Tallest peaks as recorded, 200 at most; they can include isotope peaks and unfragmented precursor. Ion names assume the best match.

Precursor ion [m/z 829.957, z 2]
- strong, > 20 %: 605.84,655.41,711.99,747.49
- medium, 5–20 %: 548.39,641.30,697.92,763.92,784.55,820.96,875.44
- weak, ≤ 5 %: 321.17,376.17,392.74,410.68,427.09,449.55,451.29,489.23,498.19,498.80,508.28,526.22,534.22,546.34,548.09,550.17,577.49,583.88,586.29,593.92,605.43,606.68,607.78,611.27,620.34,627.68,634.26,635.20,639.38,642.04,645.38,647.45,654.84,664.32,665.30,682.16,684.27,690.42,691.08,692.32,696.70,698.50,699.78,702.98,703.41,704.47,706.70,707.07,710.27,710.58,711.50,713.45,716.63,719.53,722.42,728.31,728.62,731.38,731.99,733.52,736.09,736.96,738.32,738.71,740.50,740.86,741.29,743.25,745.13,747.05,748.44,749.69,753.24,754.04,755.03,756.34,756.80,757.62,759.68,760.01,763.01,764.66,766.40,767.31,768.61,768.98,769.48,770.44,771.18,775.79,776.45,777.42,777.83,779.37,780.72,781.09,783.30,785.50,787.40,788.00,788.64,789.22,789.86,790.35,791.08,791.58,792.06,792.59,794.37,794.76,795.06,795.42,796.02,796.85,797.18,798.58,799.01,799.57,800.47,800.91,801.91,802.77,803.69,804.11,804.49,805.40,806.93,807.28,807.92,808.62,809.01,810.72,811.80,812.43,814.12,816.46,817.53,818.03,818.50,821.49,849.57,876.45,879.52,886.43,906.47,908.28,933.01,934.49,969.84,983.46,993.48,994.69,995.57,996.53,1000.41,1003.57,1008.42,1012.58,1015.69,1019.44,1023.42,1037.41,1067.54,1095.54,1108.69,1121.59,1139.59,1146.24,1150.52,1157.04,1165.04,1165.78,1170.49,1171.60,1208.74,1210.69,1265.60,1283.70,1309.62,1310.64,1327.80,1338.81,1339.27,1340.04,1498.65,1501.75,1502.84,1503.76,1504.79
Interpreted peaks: 498.80 b7²⁺, 548.39 b8²⁺ or y10-H2O²⁺, 605.84 b9²⁺, 647.45 b4, 655.41 b10²⁺, 711.99 b11²⁺, 747.49 b12²⁺, 756.34 a5, 784.55 b5, 785.50 b5 M+1, 820.96 precursor-H2O²⁺, 875.44 y8, 876.45 y8 M+1, 1309.62 b10, 1310.64 b10 M+1
Best hit: [TMTpro]-ALGTHPDVDVIAF
ID confidence: 0.99
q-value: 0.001 | From protein: Aldehyde dehydrogenase (KY5_2591, A0A291Q7D2) | Residues: 237-249 | Measured neutral mass: 1657.899 Da | Termini: one end was not made by the enzyme | Order taken from the database: A1-T4, P6-D7, V8-D9

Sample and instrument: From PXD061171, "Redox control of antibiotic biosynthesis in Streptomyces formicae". Taxonomy: Streptomyces formicae. Cleavage enzyme: trypsin. How were the spectra acquired? On Orbitrap Eclipse, using CID. The fragment scans are low resolution (about ±0.5 m/z).